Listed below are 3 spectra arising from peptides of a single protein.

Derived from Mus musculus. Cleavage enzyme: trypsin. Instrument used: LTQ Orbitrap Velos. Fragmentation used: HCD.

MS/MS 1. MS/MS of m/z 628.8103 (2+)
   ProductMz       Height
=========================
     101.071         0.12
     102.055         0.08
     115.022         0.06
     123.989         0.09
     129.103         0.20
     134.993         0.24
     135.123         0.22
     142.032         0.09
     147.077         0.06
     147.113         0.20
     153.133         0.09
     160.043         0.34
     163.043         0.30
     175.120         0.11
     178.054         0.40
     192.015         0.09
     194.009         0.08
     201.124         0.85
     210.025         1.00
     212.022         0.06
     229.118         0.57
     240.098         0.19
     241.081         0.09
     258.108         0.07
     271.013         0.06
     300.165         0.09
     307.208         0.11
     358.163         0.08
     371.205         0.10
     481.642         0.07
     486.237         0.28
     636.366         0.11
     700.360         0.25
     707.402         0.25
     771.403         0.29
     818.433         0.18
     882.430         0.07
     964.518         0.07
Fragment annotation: 153.133 -> y1 +K(+6.02) | 300.165 -> y2 +M(+15.99) | 371.205 -> y3 +A | 486.237 -> y4 +D | 700.360 -> y6 +TL | 229.118 -> b2 +VE | 358.163 -> b3 +E | 771.403 -> b7 | 135.123 -> y1-H2O | 307.208 -> y3-CH4SO | 636.366 -> y6-CH4SO | 707.402 -> y7-CH4SO | 882.430 -> y8-NH3 | 201.124 -> a2 | 101.071 -> immonium Q | 102.055 -> immonium E
Proposed sequence: VEEQATLDAM(+15.99)K(+6.02)
Confidence: 99%
Alternatives: none found

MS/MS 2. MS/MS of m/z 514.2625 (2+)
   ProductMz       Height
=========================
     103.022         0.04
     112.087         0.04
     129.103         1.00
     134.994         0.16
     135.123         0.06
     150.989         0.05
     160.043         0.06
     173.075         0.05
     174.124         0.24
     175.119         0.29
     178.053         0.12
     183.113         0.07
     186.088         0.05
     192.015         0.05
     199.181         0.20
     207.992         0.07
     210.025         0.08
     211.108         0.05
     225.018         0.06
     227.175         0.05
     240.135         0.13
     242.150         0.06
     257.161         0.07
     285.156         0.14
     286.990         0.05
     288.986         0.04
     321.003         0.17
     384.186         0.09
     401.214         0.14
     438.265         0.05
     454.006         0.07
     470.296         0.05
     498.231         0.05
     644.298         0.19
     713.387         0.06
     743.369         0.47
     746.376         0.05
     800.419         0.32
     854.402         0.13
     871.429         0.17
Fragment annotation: 175.119 -> y1 +R | 401.214 -> y3 +PE | 644.298 -> y5 +EN | 743.369 -> y6 +V | 871.429 -> y7 +Q | 285.156 -> b2 +(+57.02)-VQ | 384.186 -> y3-NH3 | 498.231 -> y4-NH3 | 854.402 -> y7-NH3 | 129.103 -> a1 | 257.161 -> a2 | 112.087 -> immonium R-NH3
Proposed sequence: (+57.02)-VQVENPER
Confidence: 90%
Alternatives: none found

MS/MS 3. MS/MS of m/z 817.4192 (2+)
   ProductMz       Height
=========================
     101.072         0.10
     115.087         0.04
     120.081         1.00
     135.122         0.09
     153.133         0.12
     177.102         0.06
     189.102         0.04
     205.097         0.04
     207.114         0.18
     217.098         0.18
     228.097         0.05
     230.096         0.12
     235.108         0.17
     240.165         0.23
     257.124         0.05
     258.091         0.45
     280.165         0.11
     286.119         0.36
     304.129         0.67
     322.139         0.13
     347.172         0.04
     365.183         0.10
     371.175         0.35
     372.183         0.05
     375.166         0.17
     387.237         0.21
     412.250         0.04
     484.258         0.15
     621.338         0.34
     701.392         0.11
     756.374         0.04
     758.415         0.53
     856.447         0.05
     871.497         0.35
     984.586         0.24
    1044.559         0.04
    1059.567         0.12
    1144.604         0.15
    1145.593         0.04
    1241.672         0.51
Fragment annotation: 153.133 -> y1 +K(+6.02) | 240.165 -> y2 +S | 387.237 -> y3 +F | 701.392 -> y6 +SQV | 758.415 -> y7 +G | 871.497 -> y8 +L | 984.586 -> y9 +L | 1144.604 -> y10 +C(+57.02) | 1241.672 -> y11 +P | 621.338 -> y11(2+) | 235.108 -> b2 +FS | 322.139 -> b3 +S | 135.122 -> y1-H2O | 217.098 -> b2-H2O | 304.129 -> b3-H2O | 375.166 -> b4-H2O | 207.114 -> a2 | 230.096 -> int. PC(+57.02)-CO | 258.091 -> int. PC(+57.02) | 371.175 -> int. PC(+57.02)L | 484.258 -> int. PC(+57.02)LL | 101.072 -> immonium Q | 120.081 -> immonium F
Proposed sequence: FSSAPC(+57.02)LLGSQVFSK(+6.02)
Confidence: 99%
Alternatives: none found

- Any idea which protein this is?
  E3 ubiquitin-protein ligase TRIM35 (Trim35, Q8C006).

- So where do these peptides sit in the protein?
  VEEQATLDAMK (200-210), VQVENPER (331-338), FSSAPCLLGSQVFSK (339-353).

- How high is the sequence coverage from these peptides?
  Coverage = 34/501 residues = 7%.